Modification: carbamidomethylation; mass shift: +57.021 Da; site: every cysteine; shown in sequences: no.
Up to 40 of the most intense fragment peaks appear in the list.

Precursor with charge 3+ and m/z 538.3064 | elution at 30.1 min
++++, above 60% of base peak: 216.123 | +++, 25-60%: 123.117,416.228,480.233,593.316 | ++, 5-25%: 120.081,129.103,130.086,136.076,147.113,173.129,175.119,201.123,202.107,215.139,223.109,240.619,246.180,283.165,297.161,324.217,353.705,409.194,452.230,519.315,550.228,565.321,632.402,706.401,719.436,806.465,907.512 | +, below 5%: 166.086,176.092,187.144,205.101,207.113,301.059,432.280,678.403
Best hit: DRHALLTSSLSSVVK
Assignment confidence: 0.99
Chemical formula: C69H121N21O23 | Calculated mass: 1611.8944 Da
What each peak is:
b5 593.316
b4 480.233
y8 806.465
b6 706.401
b5 2+ 297.161
y1-H2O 129.103
y9 907.512
b3 409.194
a5 565.321
y7 719.436
y5 519.315
b4 2+ 240.619
y1 147.113
y3 2+ 173.129
internal SL 201.123
y2 246.180
y1-NH3 130.086
internal LT 215.139
b6 2+ 353.705
y6 632.402
a6 678.403
b3 2+ 205.101
y4 432.280
internal LT-CO 187.144

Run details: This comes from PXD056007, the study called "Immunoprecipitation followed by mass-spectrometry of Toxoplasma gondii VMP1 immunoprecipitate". Organism of origin: Toxoplasma gondii RH. Enzymatic digestion was performed using trypsin. Fragmentation was carried out by HCD, with Q Exactive HF as the instrument.